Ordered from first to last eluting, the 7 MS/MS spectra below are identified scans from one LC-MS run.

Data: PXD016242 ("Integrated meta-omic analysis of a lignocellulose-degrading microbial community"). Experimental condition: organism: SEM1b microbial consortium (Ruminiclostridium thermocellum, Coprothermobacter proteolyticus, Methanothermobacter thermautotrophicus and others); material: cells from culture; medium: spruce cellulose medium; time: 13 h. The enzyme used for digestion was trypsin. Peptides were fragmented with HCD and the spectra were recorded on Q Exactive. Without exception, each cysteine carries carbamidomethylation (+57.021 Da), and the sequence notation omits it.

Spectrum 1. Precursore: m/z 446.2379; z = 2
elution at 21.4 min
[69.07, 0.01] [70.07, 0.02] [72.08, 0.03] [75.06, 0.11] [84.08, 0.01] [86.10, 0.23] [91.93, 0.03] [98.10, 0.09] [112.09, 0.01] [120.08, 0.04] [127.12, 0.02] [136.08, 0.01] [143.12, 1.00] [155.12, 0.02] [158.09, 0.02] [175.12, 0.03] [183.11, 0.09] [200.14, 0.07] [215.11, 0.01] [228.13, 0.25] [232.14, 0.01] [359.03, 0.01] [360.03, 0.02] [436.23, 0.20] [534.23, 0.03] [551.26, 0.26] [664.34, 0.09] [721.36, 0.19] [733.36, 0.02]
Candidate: NLLDW(kyn)AR
Certainty: 85%
Also possible: none
Marked peaks:
[69.07, 0.01][unknown] [70.07, 0.02][unknown] [72.08, 0.03][unknown] [75.06, 0.11][unknown] [84.08, 0.01][unknown] [86.10, 0.23][immonium L/I] [91.93, 0.03][unknown] [98.10, 0.09][unknown] [112.09, 0.01][immonium R-NH3] [120.08, 0.04][unknown] [127.12, 0.02][unknown] [136.08, 0.01][unknown] [143.12, 1.00][unknown] [155.12, 0.02][unknown] [158.09, 0.02][y1-NH3+] [175.12, 0.03][y1+] [183.11, 0.09][unknown] [200.14, 0.07][a2+] [215.11, 0.01][unknown] [228.13, 0.25][b2+] [232.14, 0.01][unknown] [359.03, 0.01][unknown] [360.03, 0.02][unknown] [436.23, 0.20][y3+] [534.23, 0.03][y4-NH3+] [551.26, 0.26][y4+] [664.34, 0.09][y5+] [721.36, 0.19][unknown] [733.36, 0.02][unknown]

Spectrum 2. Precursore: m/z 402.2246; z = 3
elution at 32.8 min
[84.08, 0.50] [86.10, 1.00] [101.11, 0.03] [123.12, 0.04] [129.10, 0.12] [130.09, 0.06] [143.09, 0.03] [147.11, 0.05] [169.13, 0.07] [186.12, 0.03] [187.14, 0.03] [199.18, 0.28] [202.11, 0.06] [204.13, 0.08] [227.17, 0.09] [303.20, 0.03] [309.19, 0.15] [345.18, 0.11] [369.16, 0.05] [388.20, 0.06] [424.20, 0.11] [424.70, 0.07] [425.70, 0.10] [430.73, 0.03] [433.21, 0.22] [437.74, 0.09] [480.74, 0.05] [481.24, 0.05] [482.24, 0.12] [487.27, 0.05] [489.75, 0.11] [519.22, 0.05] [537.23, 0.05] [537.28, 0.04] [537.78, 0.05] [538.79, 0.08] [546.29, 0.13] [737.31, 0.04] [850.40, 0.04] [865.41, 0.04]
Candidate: LLLPVDNVVGK with a calcium ion in place of two protons (+37.947 Da) (unlocalised)
Certainty: 90%
Also possible: none
Marked peaks:
[84.08, 0.50][immonium K-NH3] [86.10, 1.00][immonium L/I] [101.11, 0.03][immonium K] [123.12, 0.04][unknown] [129.10, 0.12][y1-H2O+] [130.09, 0.06][y1-NH3+] [143.09, 0.03][unknown] [147.11, 0.05][y1+] [169.13, 0.07][unknown] [186.12, 0.03][y2-H2O+] [187.14, 0.03][unknown] [199.18, 0.28][a2+] [202.11, 0.06][unknown] [204.13, 0.08][y2+] [227.17, 0.09][b2+] [303.20, 0.03][y3+] [309.19, 0.15][unknown] [345.18, 0.11][unknown] [369.16, 0.05][unknown] [388.20, 0.06][unknown] [424.20, 0.11][y8-H2O++] [424.70, 0.07][y8-NH3++] [425.70, 0.10][unknown] [430.73, 0.03][unknown] [433.21, 0.22][y8++] [437.74, 0.09][unknown] [480.74, 0.05][y9-H2O++] [481.24, 0.05][y9-NH3++] [482.24, 0.12][unknown] [487.27, 0.05][unknown] [489.75, 0.11][y9++] [519.22, 0.05][unknown] [537.23, 0.05][unknown] [537.28, 0.04][y10-H2O++] [537.78, 0.05][y10-NH3++] [538.79, 0.08][unknown] [546.29, 0.13][y10++] [737.31, 0.04][unknown] [850.40, 0.04][unknown] [865.41, 0.04][y8+]

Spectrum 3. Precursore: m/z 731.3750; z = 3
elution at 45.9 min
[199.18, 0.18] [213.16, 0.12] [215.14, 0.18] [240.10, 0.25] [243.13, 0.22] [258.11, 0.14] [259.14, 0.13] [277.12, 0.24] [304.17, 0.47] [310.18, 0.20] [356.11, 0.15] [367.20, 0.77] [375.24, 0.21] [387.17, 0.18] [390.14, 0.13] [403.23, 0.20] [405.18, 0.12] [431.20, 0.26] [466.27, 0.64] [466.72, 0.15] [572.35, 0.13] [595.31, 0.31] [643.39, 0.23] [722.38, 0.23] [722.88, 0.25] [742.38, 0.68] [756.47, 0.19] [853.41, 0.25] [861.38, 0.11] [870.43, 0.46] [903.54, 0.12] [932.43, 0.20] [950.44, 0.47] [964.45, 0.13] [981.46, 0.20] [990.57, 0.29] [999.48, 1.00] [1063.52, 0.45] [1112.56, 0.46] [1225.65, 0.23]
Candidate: VGFVGGMQSTLIEQFEVGYK isolated at M+3
Certainty: 99%
Also possible: none
Marked peaks:
[199.18, 0.18][unknown] [213.16, 0.12][unknown] [215.14, 0.18][int(TL)] [240.10, 0.25][int(EQ-H2O)] [243.13, 0.22][int(IE)] [258.11, 0.14][int(EQ)] [259.14, 0.13][unknown] [277.12, 0.24][int(FE)] [304.17, 0.47][b3+] [310.18, 0.20][y2+] [356.11, 0.15][unknown] [367.20, 0.77][y3+] [375.24, 0.21][a4+] [387.17, 0.18][int(EQF-H2O)] [390.14, 0.13][unknown] [403.23, 0.20][b4+] [405.18, 0.12][int(EQF)] [431.20, 0.26][unknown] [466.27, 0.64][y4+] [466.72, 0.15][unknown] [572.35, 0.13][unknown] [595.31, 0.31][y5+] [643.39, 0.23][unknown] [722.38, 0.23][unknown] [722.88, 0.25][unknown] [742.38, 0.68][y6+] [756.47, 0.19][unknown] [853.41, 0.25][y7-NH3+] [861.38, 0.11][unknown] [870.43, 0.46][y7+] [903.54, 0.12][unknown] [932.43, 0.20][unknown] [950.44, 0.47][unknown] [964.45, 0.13][b10+] [981.46, 0.20][y8-H2O+] [990.57, 0.29][unknown] [999.48, 1.00][y8+] [1063.52, 0.45][unknown] [1112.56, 0.46][y9+] [1225.65, 0.23][y10+]

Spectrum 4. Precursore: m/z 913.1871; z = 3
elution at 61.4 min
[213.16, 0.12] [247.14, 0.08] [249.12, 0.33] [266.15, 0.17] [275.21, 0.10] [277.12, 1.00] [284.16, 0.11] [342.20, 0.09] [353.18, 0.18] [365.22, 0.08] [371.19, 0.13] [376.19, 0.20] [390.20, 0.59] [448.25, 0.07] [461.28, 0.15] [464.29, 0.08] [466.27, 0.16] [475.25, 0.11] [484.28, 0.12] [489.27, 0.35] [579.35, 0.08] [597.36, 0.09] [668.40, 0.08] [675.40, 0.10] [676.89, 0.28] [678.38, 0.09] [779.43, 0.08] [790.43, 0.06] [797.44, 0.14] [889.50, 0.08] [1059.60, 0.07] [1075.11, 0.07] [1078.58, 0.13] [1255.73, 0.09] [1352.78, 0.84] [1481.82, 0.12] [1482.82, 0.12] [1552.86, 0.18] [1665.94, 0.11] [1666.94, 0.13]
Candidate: FEIVVPSVSILAEPPVAVVDSVVDKK isolated at M+1
Certainty: 99%
Also possible: none
Marked peaks:
[213.16, 0.12][int(IV)] [247.14, 0.08][unknown] [249.12, 0.33][a2+] [266.15, 0.17][int(VPS-H2O)] [275.21, 0.10][y2+] [277.12, 1.00][b2+] [284.16, 0.11][int(VPS)] [342.20, 0.09][int(EIV)] [353.18, 0.18][unknown] [365.22, 0.08][int(PPVA)] [371.19, 0.13][int(PSVS)] [376.19, 0.20][unknown] [390.20, 0.59][b3+] [448.25, 0.07][unknown] [461.28, 0.15][a4+] [464.29, 0.08][int(PPVAV)] [466.27, 0.16][unknown] [475.25, 0.11][unknown] [484.28, 0.12][int(PSVSI)] [489.27, 0.35][b4+] [579.35, 0.08][unknown] [597.36, 0.09][int(PSVSIL)] [668.40, 0.08][unknown] [675.40, 0.10][y6+] [676.89, 0.28][y13++] [678.38, 0.09][unknown] [779.43, 0.08][unknown] [790.43, 0.06][y7+] [797.44, 0.14][unknown] [889.50, 0.08][y8+] [1059.60, 0.07][y10+] [1075.11, 0.07][y21++] [1078.58, 0.13][unknown] [1255.73, 0.09][b12+] [1352.78, 0.84][y13+] [1481.82, 0.12][b14+] [1482.82, 0.12][b14+ M+1] [1552.86, 0.18][y15+] [1665.94, 0.11][y16+] [1666.94, 0.13][y16+ M+1]

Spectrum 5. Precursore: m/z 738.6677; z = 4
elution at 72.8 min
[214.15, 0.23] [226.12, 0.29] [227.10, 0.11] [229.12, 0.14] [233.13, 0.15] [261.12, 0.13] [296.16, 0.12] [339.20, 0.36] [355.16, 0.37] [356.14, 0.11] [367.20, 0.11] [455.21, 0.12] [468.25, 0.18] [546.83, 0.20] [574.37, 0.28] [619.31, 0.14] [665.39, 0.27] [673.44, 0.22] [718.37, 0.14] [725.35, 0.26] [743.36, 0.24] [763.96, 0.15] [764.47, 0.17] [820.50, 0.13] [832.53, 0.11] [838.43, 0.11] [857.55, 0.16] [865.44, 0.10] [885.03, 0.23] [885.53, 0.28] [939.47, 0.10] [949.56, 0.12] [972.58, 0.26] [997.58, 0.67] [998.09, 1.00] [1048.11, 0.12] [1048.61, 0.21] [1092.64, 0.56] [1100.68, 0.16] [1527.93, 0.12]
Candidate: QIASDLDLTPQEIIEALKDALVSAIRK isolated at M+1
Certainty: 90%
Also possible: none
Marked peaks:
[214.15, 0.23][a2+] [226.12, 0.29][int(PQ)] [227.10, 0.11][unknown] [229.12, 0.14][int(DL)] [233.13, 0.15][unknown] [261.12, 0.13][unknown] [296.16, 0.12][b3-NH3+] [339.20, 0.36][unknown] [355.16, 0.37][int(PQE)] [356.14, 0.11][unknown] [367.20, 0.11][unknown] [455.21, 0.12][unknown] [468.25, 0.18][int(PQEI)] [546.83, 0.20][unknown] [574.37, 0.28][y5+] [619.31, 0.14][unknown] [665.39, 0.27][y18+++] [673.44, 0.22][y6+] [718.37, 0.14][unknown] [725.35, 0.26][b7-H2O+] [743.36, 0.24][b7+] [763.96, 0.15][y14++] [764.47, 0.17][y14++ M+1] [820.50, 0.13][y15++] [832.53, 0.11][unknown] [838.43, 0.11][b8-H2O+] [857.55, 0.16][y8+] [865.44, 0.10][unknown] [885.03, 0.23][y16++] [885.53, 0.28][y16++ M+1] [939.47, 0.10][b9-H2O+] [949.56, 0.12][unknown] [972.58, 0.26][y9+] [997.58, 0.67][y18++] [998.09, 1.00][y18++ M+1] [1048.11, 0.12][y19++] [1048.61, 0.21][y19++ M+1] [1092.64, 0.56][unknown] [1100.68, 0.16][y10+] [1527.93, 0.12][unknown]

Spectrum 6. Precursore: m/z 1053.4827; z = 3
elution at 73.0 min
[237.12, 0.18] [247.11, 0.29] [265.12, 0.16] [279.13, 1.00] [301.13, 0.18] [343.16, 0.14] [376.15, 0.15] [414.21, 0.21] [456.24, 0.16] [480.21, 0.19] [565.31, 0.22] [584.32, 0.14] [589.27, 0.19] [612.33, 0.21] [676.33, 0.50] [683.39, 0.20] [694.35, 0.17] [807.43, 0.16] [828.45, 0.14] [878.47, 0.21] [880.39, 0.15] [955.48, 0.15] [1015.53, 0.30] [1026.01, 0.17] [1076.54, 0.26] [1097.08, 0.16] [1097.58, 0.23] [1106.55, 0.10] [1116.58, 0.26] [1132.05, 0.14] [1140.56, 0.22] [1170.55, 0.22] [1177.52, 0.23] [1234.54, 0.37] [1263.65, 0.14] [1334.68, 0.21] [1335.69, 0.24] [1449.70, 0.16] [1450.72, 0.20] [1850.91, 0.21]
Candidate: YTESM(ox)SYETTVDTALDAFTHALEGYLGR isolated at M+1
Certainty: 90%
Also possible: none
Marked peaks:
[237.12, 0.18][a2+] [247.11, 0.29][b2-H2O+] [265.12, 0.16][b2+] [279.13, 1.00][unknown] [301.13, 0.18][unknown] [343.16, 0.14][unknown] [376.15, 0.15][b3-H2O+] [414.21, 0.21][unknown] [456.24, 0.16][unknown] [480.21, 0.19][unknown] [565.31, 0.22][y5+] [584.32, 0.14][unknown] [589.27, 0.19][unknown] [612.33, 0.21][unknown] [676.33, 0.50][y6-H2O+] [683.39, 0.20][unknown] [694.35, 0.17][y6+] [807.43, 0.16][y7+] [828.45, 0.14][unknown] [878.47, 0.21][y8+] [880.39, 0.15][unknown] [955.48, 0.15][unknown] [1015.53, 0.30][y9+] [1026.01, 0.17][unknown] [1076.54, 0.26][unknown] [1097.08, 0.16][unknown] [1097.58, 0.23][unknown] [1106.55, 0.10][unknown] [1116.58, 0.26][y10+] [1132.05, 0.14][y21-NH3++] [1140.56, 0.22][y21++] [1170.55, 0.22][unknown] [1177.52, 0.23][unknown] [1234.54, 0.37][unknown] [1263.65, 0.14][y11+] [1334.68, 0.21][y12+] [1335.69, 0.24][y12+ M+1] [1449.70, 0.16][y13+] [1450.72, 0.20][y13+ M+1] [1850.91, 0.21][unknown]

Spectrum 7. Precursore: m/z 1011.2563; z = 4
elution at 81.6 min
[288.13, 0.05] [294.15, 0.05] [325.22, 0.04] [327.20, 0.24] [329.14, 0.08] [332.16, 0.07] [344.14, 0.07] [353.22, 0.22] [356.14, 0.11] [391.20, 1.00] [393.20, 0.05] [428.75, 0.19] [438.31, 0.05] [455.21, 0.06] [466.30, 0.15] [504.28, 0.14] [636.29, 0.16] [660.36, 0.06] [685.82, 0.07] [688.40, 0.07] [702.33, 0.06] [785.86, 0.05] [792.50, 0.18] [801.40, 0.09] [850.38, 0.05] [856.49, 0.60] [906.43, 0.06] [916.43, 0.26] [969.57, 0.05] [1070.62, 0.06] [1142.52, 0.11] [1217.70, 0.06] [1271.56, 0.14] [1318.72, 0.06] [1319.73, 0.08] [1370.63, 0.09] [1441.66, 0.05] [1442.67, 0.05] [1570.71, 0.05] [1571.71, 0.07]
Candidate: VEEDKTVDPEEVAEQLDDIVGTFYTFTLPAALIPM(ox)K isolated at M+2
Certainty: 95%
Also possible: none
Marked peaks:
[288.13, 0.05][unknown] [294.15, 0.05][y2+] [325.22, 0.04][unknown] [327.20, 0.24][y3-CH4SO+] [329.14, 0.08][int(AEQ)] [332.16, 0.07][unknown] [344.14, 0.07][int(LDD)] [353.22, 0.22][int(LPAA)] [356.14, 0.11][int(PEE)] [391.20, 1.00][y3+] [393.20, 0.05][unknown] [428.75, 0.19][y8++] [438.31, 0.05][unknown] [455.21, 0.06][int(PEEV)] [466.30, 0.15][int(PAALI)] [504.28, 0.14][y4+] [636.29, 0.16][b11++] [660.36, 0.06][unknown] [685.82, 0.07][b12++] [688.40, 0.07][y6+] [702.33, 0.06][b6+] [785.86, 0.05][b14++] [792.50, 0.18][y8-CH4SO+] [801.40, 0.09][b7+] [850.38, 0.05][unknown] [856.49, 0.60][y8+] [906.43, 0.06][b16++] [916.43, 0.26][b8+] [969.57, 0.05][y9+] [1070.62, 0.06][y10+] [1142.52, 0.11][b10+] [1217.70, 0.06][y11+] [1271.56, 0.14][b11+] [1318.72, 0.06][unknown] [1319.73, 0.08][unknown] [1370.63, 0.09][b12+] [1441.66, 0.05][b13+] [1442.67, 0.05][b13+ M+1] [1570.71, 0.05][b14+] [1571.71, 0.07][b14+ M+1]